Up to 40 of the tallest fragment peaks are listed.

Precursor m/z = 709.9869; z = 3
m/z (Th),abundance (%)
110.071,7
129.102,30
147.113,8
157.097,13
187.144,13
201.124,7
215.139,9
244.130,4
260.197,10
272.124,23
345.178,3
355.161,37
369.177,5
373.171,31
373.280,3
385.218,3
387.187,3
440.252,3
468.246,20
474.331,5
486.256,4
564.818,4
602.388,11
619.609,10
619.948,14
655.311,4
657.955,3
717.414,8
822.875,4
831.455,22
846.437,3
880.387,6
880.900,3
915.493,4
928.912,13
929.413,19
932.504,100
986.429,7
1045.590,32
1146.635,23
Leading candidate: GVDPDC(mmts)AHHYQDVLFHTK
Conf.: 0.90
Chemical formula: C93H134N26O28S2
Precursor mass error: +4.1 ppm
Matched intensity: 32%
Backbone bonds with an ion: 6 of 17
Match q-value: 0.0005
Neutral mass: 2126.939 Da
Order taken from the database: G1-V2, C6-F15, H16-T17
Identified fragments:
110.071 → imm H
129.102 → a2
147.113 → y1
157.097 → b2
244.130 → a3
272.124 → b3
369.177 → b4
385.218 → y3
619.609 → y15 3+
619.948 → y15 3+ isotope
657.955 → y16 3+
822.875 → y13 2+
880.387 → y14 2+
928.912 → y15 2+
929.413 → y15 2+ isotope
986.429 → y16 2+

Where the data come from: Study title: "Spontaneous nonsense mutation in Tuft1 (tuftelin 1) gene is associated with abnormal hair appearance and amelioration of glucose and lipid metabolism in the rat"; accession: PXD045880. Source organism: Rattus norvegicus. Experimental condition: strain: BXH6 recombinant inbred; material: liver; genotype: wild type. The digestion used trypsin. The measurements used Orbitrap Exploris 480 as the mass spectrometer and HCD for fragmentation.